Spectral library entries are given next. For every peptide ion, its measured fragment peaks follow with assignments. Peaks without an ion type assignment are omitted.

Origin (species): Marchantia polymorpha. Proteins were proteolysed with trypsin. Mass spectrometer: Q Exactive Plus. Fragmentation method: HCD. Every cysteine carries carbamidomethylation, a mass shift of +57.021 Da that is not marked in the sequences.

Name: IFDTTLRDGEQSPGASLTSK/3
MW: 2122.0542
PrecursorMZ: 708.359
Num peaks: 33
101.071 61 imm Q
120.081 518 imm F
129.102 228 y1-H2O
130.086 73 y1-NH3
147.112 212 y1
155.081 32 internal PG
215.140 60 internal TL
216.135 36 y2-H2O
233.164 755 a2
234.145 112 y2
261.159 255 b2
335.191 122 y3
376.187 70 b3
380.713 329 y8 2+
448.276 52 y4
535.310 82 y5
606.350 50 y6
663.369 125 y7
716.853 79 y14 2+
742.411 30 y8-H2O
760.418 512 y8
773.388 113 y15 2+
823.919 147 y16 2+
865.437 50 y17-H2O 2+
874.444 293 y17 2+
922.950 184 y18-H2O 2+
931.955 999 y18 2+
975.503 43 y10
996.486 92 y19-H2O 2+
1005.486 488 y19 2+
1148.556 78 b10
1276.609 64 b11
1363.649 62 b12
Posterior probability: 0.99